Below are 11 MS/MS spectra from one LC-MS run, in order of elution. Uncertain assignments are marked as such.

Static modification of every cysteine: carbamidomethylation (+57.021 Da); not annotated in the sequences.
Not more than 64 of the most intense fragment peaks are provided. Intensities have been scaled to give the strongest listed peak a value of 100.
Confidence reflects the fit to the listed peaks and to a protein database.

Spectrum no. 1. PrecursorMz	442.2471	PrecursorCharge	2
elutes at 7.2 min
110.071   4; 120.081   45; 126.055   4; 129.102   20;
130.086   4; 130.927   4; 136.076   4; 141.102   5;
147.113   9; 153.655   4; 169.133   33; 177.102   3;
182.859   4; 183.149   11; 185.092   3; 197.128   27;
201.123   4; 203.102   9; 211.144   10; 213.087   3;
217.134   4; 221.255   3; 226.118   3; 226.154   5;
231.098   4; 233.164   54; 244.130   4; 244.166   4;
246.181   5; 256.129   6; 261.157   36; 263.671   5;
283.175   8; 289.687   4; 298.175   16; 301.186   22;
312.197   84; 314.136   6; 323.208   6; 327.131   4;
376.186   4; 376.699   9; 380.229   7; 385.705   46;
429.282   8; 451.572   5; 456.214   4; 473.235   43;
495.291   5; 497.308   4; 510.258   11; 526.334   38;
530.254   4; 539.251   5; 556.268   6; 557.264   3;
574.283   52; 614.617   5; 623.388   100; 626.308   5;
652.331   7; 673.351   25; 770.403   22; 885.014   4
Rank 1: IPVTPDNK (high, 99%)
Elemental formula: C39H66N10O13; Organism: Saccharomyces cerevisiae; Cleavage: one end was not made by the enzyme
Fragment ions: 147.113 y1 | 261.157 y2 | 376.186 y3 | 473.235 y4 | 574.283 y5 | 673.351 y6 | 770.403 y7 | 385.705 y7++ | 211.144 b2 | 129.102 y1-H2O | 130.086 y1-NH3 | 244.130 y2-NH3 | 456.214 y4-NH3 | 556.268 y5-H2O | 376.699 y7-H2O++ | 183.149 a2 | 298.175 internal-PVT | 314.136 internal-TPD | 327.131 internal-PDN | 510.258 internal-PVTPD

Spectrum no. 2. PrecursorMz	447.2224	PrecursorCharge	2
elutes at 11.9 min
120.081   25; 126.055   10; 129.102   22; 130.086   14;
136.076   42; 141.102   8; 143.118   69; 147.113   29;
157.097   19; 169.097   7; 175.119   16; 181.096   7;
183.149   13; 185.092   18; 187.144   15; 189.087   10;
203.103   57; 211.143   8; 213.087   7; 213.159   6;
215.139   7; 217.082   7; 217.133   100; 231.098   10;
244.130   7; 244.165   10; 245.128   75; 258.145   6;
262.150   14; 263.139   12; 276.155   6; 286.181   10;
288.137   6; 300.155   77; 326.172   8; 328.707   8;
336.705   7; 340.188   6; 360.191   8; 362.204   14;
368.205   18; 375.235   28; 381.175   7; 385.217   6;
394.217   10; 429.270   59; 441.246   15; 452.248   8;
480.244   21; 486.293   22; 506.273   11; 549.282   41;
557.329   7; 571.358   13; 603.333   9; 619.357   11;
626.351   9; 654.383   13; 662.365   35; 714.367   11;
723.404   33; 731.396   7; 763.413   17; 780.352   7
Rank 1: IDANFADK (low, 60%)
Fragment ions: 147.113 y1 | 480.244 y4 | 780.352 y7 | 300.155 b3 | 129.102 y1-H2O | 130.086 y1-NH3 | 244.130 y2-H2O | 120.081 imm F

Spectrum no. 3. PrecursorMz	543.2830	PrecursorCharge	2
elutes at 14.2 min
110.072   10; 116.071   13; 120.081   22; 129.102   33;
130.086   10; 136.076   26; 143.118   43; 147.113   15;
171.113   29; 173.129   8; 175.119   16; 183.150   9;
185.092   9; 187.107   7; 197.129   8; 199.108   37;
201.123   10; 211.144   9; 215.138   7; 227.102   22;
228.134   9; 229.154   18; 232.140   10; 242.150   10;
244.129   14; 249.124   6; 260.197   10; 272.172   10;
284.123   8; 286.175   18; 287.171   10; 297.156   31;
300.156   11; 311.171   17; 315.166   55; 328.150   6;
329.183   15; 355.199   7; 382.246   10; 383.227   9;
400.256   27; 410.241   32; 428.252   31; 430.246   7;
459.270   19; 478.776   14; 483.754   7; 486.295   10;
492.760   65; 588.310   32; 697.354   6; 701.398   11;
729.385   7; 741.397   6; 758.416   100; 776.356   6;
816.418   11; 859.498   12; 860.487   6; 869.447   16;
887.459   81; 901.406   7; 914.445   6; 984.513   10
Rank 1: TPEGLENIGR (high, 99%)
Elemental formula: C45H76N14O17; Organism: Saccharomyces cerevisiae; Cleavage: one end was not made by the enzyme
Fragment ions: 175.119 y1 | 232.140 y2 | 459.270 y4 | 588.310 y5 | 701.398 y6 | 758.416 y7 | 887.459 y8 | 984.513 y9 | 492.760 y9++ | 199.108 b2 | 328.150 b3 | 741.397 y7-NH3 | 869.447 y8-H2O | 483.754 y9-H2O++ | 171.113 a2 | 300.156 a3 | 284.123 internal-PEG

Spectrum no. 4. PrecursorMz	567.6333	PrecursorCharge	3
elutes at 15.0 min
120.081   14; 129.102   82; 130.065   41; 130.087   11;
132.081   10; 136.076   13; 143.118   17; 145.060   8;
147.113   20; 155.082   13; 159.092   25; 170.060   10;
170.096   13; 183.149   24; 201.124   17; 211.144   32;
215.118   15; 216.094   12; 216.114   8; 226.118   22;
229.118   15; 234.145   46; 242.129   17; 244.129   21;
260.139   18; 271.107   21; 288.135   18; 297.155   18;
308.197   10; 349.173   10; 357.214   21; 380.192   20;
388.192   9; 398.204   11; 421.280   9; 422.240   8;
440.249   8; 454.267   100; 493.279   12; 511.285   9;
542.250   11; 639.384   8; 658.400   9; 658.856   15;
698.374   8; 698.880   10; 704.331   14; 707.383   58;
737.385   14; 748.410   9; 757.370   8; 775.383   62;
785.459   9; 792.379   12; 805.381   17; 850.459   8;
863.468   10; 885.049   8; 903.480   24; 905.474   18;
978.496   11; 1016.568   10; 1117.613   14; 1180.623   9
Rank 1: WTPGAATIKPTVEDSK (high, 99%)
Elemental formula: C76H121N19O25; Organism: Saccharomyces cerevisiae; Cleavage: one end was not made by the enzyme
Fragment ions: 147.113 y1 | 234.145 y2 | 349.173 y3 | 775.383 y7 | 388.192 y7++ | 903.480 y8 | 1016.568 y9 | 1117.613 y10 | 658.856 y13++ | 707.383 y14++ | 288.135 b2 | 129.102 y1-H2O | 130.087 y1-NH3 | 757.370 y7-H2O | 698.374 y14-H2O++ | 260.139 a2 | 226.118 internal-PGA | 244.129 internal-AAT | 297.155 internal-PGAA | 357.214 internal-AATI | 398.204 internal-PGAAT | 511.285 internal-PGAATI | 542.250 internal-PTVED | 159.092 imm W | 698.880 y14-H2O++ isotope

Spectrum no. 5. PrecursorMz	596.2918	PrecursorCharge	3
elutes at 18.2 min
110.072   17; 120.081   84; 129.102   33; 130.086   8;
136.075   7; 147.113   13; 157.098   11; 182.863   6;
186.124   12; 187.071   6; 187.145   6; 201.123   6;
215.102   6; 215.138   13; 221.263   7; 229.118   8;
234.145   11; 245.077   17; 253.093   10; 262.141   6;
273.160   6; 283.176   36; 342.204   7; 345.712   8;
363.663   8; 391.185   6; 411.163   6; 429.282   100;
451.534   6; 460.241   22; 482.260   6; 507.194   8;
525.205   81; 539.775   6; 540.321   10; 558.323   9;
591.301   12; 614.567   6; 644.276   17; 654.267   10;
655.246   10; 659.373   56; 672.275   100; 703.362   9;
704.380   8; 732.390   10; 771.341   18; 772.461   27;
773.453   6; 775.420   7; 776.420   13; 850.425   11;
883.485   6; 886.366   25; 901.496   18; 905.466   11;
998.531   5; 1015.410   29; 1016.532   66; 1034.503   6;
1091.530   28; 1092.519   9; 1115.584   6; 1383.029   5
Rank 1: HDGTNFVDEITEPGKK (high, 99%)
Elemental formula: C77H119N21O28; Organism: Saccharomyces cerevisiae; Cleavage: one end was not made by the enzyme
Fragment ions: 147.113 y1 | 429.282 y4 | 558.323 y5 | 659.373 y6 | 772.461 y7 | 901.496 y8 | 1016.532 y9 | 1115.584 y10 | 253.093 b2 | 411.163 b4 | 525.205 b5 | 672.275 b6 | 771.341 b7 | 886.366 b8 | 1015.410 b9 | 129.102 y1-H2O | 130.086 y1-NH3 | 883.485 y8-H2O | 507.194 b5-H2O | 654.267 b6-H2O | 655.246 b6-NH3 | 644.276 a6 | 186.124 internal-GK | 187.145 internal-IT-CO | 215.102 internal-VD | 215.138 internal-IT | 245.077 internal-DE | 283.176 internal-PGK | 110.072 imm H | 120.081 imm F

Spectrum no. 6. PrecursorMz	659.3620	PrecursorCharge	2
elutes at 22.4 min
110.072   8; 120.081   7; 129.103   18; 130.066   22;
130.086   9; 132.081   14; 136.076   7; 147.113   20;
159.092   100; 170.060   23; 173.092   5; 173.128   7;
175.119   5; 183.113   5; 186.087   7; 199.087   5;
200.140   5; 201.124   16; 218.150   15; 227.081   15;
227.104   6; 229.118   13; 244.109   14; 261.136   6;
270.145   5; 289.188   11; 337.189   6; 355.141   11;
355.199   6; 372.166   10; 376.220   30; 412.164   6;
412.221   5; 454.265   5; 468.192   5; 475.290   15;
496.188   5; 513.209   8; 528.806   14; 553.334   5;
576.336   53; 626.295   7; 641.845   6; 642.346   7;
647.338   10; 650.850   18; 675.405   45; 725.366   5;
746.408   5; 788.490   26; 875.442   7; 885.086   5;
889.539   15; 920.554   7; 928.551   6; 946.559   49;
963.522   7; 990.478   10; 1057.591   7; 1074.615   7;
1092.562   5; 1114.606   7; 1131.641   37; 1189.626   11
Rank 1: KPEFVDIINSR (medium, 70%)
Fragment ions: 175.119 y1 | 963.522 y8 | 1092.562 y9 | 1189.626 y10 | 355.199 b3 | 337.189 b3-H2O | 650.850 precursor-NH3++ | 120.081 imm F

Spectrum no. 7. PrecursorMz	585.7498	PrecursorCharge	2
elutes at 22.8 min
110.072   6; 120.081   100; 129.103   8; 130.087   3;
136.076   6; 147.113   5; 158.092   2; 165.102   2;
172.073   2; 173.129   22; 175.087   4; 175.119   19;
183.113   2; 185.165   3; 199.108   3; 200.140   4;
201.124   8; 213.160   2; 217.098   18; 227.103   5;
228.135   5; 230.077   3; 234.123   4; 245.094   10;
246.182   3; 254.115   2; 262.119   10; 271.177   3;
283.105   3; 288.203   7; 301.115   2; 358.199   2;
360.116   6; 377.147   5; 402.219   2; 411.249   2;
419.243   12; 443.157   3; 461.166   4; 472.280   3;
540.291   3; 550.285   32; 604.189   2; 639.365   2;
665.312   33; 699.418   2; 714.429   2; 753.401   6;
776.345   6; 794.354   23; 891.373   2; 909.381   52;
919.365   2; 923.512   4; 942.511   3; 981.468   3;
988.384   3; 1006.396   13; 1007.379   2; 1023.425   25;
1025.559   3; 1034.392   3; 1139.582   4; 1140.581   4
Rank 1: FNDEDMMIR (high, 99%)
Elemental formula: C48H75N13O17S2; Organism: Saccharomyces cerevisiae; Cleavage: one end was not made by the enzyme
Fragment ions: 175.119 y1 | 288.203 y2 | 419.243 y3 | 550.285 y4 | 665.312 y5 | 794.354 y6 | 909.381 y7 | 1023.425 y8 | 262.119 b2 | 377.147 b3 | 158.092 y1-NH3 | 271.177 y2-NH3 | 402.219 y3-NH3 | 776.345 y6-H2O | 891.373 y7-H2O | 1006.396 y8-NH3 | 245.094 b2-NH3 | 360.116 b3-NH3 | 604.189 b5-NH3 | 234.123 a2 | 230.077 internal-ND | 120.081 imm F

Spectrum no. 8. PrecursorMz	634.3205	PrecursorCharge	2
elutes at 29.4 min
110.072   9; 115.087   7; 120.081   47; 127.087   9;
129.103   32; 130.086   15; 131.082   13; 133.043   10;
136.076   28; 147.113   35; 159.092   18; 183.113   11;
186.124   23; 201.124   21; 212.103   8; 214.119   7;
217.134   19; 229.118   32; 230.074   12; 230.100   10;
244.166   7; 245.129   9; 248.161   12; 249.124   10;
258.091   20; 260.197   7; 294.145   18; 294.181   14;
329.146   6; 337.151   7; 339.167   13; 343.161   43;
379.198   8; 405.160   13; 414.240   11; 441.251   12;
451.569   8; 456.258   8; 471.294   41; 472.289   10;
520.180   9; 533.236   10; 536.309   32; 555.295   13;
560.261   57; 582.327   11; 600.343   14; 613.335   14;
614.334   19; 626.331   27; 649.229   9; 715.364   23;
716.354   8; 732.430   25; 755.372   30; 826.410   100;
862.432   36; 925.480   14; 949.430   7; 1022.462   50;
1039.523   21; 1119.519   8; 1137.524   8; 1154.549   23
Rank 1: IDNVAEANFFK (high, 99%)
Elemental formula: C58H86N14O18; Organism: Saccharomyces cerevisiae; Cleavage: one end was not made by the enzyme
Fragment ions: 147.113 y1 | 294.181 y2 | 441.251 y3 | 555.295 y4 | 626.331 y5 | 755.372 y6 | 826.410 y7 | 925.480 y8 | 1039.523 y9 | 1154.549 y10 | 229.118 b2 | 343.161 b3 | 129.103 y1-H2O | 130.086 y1-NH3 | 1137.524 y10-NH3 | 201.124 a2 | 329.146 internal-DNV | 120.081 imm F

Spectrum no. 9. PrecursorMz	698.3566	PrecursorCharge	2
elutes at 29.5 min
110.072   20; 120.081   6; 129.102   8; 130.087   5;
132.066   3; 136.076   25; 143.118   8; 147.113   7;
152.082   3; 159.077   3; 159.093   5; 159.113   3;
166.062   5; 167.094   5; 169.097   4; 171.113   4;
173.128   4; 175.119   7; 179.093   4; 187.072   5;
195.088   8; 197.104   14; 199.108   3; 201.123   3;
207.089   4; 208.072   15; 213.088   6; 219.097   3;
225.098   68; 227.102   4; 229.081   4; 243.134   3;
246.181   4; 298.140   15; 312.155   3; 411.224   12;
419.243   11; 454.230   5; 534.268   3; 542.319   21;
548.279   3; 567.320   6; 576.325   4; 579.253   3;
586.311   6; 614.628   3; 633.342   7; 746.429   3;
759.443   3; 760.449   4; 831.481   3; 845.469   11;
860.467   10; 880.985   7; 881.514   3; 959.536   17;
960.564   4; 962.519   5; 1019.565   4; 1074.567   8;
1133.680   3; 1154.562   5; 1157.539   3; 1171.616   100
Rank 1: SHPDVNIVDLMR (high, 99%)
Elemental formula: C59H98N18O19S; Organism: Saccharomyces cerevisiae; Cleavage: one end was not made by the enzyme
Fragment ions: 175.119 y1 | 419.243 y3 | 534.268 y4 | 633.342 y5 | 746.429 y6 | 860.467 y7 | 959.536 y8 | 1074.567 y9 | 1171.616 y10 | 586.311 y10++ | 225.098 b2 | 207.089 b2-H2O | 197.104 a2 | 213.088 internal-PD | 312.155 internal-PDV | 110.072 imm H

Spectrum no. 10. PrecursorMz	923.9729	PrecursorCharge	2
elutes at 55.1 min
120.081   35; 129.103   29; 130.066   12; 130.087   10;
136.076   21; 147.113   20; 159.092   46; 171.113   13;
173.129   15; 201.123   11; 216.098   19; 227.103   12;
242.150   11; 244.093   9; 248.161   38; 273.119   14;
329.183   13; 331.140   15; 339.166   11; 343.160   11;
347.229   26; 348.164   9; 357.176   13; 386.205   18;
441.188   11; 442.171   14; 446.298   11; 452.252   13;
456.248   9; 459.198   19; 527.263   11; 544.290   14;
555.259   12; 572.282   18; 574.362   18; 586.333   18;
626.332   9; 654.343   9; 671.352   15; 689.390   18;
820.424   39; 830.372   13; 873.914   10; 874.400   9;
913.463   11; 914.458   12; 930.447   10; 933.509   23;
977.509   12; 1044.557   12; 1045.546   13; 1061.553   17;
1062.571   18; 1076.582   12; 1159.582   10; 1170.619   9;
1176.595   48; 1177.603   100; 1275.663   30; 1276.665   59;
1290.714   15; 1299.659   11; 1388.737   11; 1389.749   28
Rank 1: WGSQLVDQIMDQVVTK (high, 99%)
Elemental formula: C81H131N21O26S; Organism: Saccharomyces cerevisiae; Cleavage: one end was not made by the enzyme
Fragment ions: 147.113 y1 | 248.161 y2 | 347.229 y3 | 446.298 y4 | 574.362 y5 | 689.390 y6 | 820.424 y7 | 933.509 y8 | 1176.595 y10 | 1275.663 y11 | 1388.737 y12 | 331.140 b3 | 459.198 b4 | 572.282 b5 | 671.352 b6 | 129.103 y1-H2O | 130.087 y1-NH3 | 441.188 b4-H2O | 442.171 b4-NH3 | 555.259 b5-NH3 | 544.290 a5 | 173.129 internal-VT-CO | 201.123 internal-VT | 216.098 internal-SQ | 242.150 internal-QL | 244.093 internal-DQ | 273.119 internal-GSQ | 329.183 internal-SQL | 343.160 internal-VDQ | 357.176 internal-DQI | 386.205 internal-GSQL | 456.248 internal-QLVD | 159.092 imm W

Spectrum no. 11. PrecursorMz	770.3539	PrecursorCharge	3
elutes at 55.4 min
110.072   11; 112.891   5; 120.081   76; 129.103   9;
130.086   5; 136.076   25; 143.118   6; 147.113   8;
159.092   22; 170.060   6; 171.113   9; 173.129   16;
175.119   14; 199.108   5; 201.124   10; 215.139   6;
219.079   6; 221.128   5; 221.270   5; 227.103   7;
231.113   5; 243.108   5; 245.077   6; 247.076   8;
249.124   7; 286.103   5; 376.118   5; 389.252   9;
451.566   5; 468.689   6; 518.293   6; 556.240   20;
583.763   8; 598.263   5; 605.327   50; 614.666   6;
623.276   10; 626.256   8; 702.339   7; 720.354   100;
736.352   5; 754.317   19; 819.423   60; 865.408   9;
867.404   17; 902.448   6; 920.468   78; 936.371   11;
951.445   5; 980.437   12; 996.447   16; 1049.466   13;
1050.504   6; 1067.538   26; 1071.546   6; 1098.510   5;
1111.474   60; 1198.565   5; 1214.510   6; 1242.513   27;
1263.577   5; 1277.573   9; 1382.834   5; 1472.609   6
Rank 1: MDEIHQLEDMFTVDSETLR (high, 99%)
Elemental formula: C97H153N25O36S2; Organism: Saccharomyces cerevisiae; Cleavage: one end was not made by the enzyme
Fragment ions: 175.119 y1 | 389.252 y3 | 518.293 y4 | 605.327 y5 | 720.354 y6 | 819.423 y7 | 920.468 y8 | 1067.538 y9 | 247.076 b2 | 376.118 b3 | 626.256 b5 | 754.317 b6 | 867.404 b7 | 996.447 b8 | 1111.474 b9 | 556.240 b9++ | 1242.513 b10 | 702.339 y6-H2O | 1050.504 y9-NH3 | 1472.609 b12-H2O | 219.079 a2 | 598.263 a5 | 173.129 internal-TV-CO | 201.124 internal-TV | 215.139 internal-TL | 221.128 internal-FT-CO | 231.113 internal-FT-H2O | 245.077 internal-DE | 249.124 internal-FT | 110.072 imm H | 120.081 imm F

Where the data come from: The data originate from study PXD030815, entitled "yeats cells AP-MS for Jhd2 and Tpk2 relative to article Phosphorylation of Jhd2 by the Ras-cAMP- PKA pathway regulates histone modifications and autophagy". In terms of species, the sample is from Saccharomyces cerevisiae. Experimental condition: material: affinity-purified protein complexes from cell lysate; medium: YPD rich medium; time: grown to OD600 1.0; extract: anti-FLAG or IgG bead affinity purification, on-bead trypsin digest. The protein sample was treated with trypsin for digestion. Acquired on Q Exactive HF with HCD.